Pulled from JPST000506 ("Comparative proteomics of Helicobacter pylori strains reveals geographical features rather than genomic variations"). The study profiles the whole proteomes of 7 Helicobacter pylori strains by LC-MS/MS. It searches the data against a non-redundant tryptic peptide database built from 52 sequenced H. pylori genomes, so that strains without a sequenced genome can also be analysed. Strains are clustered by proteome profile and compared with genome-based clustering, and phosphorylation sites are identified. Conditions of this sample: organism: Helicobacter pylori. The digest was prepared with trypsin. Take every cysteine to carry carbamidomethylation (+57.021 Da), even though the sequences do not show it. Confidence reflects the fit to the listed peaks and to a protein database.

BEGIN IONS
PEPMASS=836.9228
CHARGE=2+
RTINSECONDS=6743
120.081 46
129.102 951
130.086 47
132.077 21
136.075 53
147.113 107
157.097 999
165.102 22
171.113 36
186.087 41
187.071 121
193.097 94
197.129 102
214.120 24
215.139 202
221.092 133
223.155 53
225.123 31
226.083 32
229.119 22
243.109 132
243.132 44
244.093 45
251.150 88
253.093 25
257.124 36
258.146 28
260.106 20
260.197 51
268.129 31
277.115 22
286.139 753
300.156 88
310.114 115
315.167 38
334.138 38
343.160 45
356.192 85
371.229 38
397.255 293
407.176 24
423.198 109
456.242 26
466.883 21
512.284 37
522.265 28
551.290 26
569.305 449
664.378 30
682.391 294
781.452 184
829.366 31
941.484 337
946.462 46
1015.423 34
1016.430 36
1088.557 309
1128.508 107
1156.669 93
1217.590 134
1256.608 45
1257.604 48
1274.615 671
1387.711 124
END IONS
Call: GVEIGEFCVIGDHIK, probability 0.99
Chemical formula: C74H117N19O23S
Explained intensity: 84%
Cleavages seen: 13 of 14
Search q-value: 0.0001
Measured neutral mass: 1671.831 Da
Residues whose order the peaks leave open: G1-V2
Peaks accounted for: 147.113 is y(1) | 260.197 is y(2) | 397.255 is y(3) | 512.284 is y(4) | 569.305 is y(5) | 682.391 is y(6) | 781.452 is y(7) | 941.484 is y(8) | 1088.557 is y(9) | 1217.590 is y(10) | 1274.615 is y(11) | 1387.711 is y(12) | 157.097 is b(2) | 286.139 is b(3) | 456.242 is b(5) | 130.086 is y(1)-NH3 | 551.290 is y(5)-H2O | 664.378 is y(6)-H2O | 1256.608 is y(11)-H2O | 1257.604 is y(11)-NH3 | 268.129 is b(3)-H2O | 129.102 is a(2) | 258.146 is a(3) | 171.113 is internal-IG | 187.071 is internal-GE | 215.139 is internal-EI-CO | 223.155 is internal-HI-CO | 225.123 is internal-EI-H2O | 229.119 is internal-VE | 243.132 is internal-EI | 251.150 is internal-HI | 253.093 is internal-DH | 260.106 is internal-CV | 300.156 is internal-EIG | 310.114 is internal-GDH | 334.138 is internal-GEF | 407.176 is internal-FCV | 423.198 is internal-IGDH | 120.081 is imm F